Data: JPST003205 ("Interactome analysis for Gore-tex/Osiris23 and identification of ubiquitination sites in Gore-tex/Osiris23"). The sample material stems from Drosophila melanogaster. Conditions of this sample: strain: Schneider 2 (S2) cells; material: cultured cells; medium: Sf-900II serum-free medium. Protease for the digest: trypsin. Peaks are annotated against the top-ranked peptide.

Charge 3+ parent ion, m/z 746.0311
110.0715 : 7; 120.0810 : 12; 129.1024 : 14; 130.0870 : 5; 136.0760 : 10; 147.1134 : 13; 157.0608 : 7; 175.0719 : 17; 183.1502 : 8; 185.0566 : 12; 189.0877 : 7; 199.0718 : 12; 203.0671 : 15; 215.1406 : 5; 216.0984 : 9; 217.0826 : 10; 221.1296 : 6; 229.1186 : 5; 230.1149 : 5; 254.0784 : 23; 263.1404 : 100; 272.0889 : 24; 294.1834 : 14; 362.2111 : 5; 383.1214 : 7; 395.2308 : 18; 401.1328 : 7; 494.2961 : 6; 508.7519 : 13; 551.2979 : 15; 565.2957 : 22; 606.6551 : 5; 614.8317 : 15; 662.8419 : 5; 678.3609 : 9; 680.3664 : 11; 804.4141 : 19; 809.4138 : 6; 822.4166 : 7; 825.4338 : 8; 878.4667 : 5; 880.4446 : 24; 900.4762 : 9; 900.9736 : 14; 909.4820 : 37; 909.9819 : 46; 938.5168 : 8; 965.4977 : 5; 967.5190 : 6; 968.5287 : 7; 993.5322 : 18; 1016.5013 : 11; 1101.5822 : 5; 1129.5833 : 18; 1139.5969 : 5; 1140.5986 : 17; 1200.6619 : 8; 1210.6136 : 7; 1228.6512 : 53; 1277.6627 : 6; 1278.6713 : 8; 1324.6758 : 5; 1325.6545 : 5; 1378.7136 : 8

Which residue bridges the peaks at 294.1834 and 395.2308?
gap=101.0474; residue=threonine (T); residue mass=101.0477

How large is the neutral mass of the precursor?
Evaluating 3 × (m/z − 1.00728) gives 2235.071 Da.

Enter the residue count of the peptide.
Length: 20 residues.

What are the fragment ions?
y(1)+ +K	147.1134
y(2)+ +F	294.1834
y(3)+ +T	395.2308
y(4)+ +V	494.2961
y(6)+ +GE	680.3664
y(7)+ +E	809.4138
y(8)+ +A	880.4446
y(9)+ +I	993.5322
y(10)+ +F	1140.5986
y(11)+ +H	1277.6627
y(12)+ +T	1378.7136
y(14)++ +TQ	804.4141
y(16)++ +PL	909.4820
b(2)+ +DS	203.0671
y(1)-H2O+	129.1024
y(1)-NH3+	130.0870
y(16)-H2O++	900.4762
y(16)-NH3++	900.9736
y(17)-NH3++	965.4977
b(2)-H2O+	185.0566
b(3)-H2O+	272.0889
b(4)-H2O+	401.1328
a(2)+	175.0719
PLTQTH internal	678.3609
H immonium	110.0715
F immonium	120.0810
y(16)++ isotope	909.9819
y(11)+ isotope	1278.6713

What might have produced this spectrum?
DSSEPLTQTHFIAEGEVTFK 99%

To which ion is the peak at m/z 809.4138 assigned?
The ion observed at m/z 809.4138 is y(7)+. It represents the last 7 residues (EGEVTFK), charge 1+.

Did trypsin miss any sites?
No site was missed.

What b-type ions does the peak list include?
b2.

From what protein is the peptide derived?
Heat shock protein 83 (Gp93, Q9VAY2), residues 365 to 384.